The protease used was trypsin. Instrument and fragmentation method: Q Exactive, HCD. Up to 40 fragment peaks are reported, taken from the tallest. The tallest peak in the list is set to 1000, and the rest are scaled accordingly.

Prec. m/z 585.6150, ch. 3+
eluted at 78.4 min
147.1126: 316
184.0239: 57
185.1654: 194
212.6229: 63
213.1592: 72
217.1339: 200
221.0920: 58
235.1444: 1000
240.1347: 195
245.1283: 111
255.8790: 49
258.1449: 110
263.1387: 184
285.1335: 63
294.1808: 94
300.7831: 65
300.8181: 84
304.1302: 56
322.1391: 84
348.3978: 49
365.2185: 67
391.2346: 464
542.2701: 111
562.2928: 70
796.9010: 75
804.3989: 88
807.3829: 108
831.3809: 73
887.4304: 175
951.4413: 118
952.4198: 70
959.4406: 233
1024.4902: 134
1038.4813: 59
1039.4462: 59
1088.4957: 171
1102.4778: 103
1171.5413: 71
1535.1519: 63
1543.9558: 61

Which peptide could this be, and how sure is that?
VYGTVFHM[Oxidation]NQGNPFK (prob. 0.99)

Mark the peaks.
147.1126 y1; 221.0920 int. YG; 235.1444 a2; 240.1347 int. GTV-H2O; 245.1283 b2-H2O; 258.1449 int. GTV; 263.1387 b2; 285.1335 int. FH; 294.1808 y2; 304.1302 int. YGT-H2O; 322.1391 int. YGT; 391.2346 y3; 562.2928 y5; 804.3989 b7; 887.4304 y8-CH4SO; 951.4413 b8; 1024.4902 y9-CH4SO; 1088.4957 y9

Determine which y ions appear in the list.
y1, y2, y3, y5 and y9.

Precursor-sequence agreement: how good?
The mass error is -0.8 ppm, as the calculated m/z is 585.6155.

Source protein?
Glycine N-acyltransferase-like protein Keg1 (Keg1, Q9Z2Y0), residues 27 to 41 (shared; other genes: 2).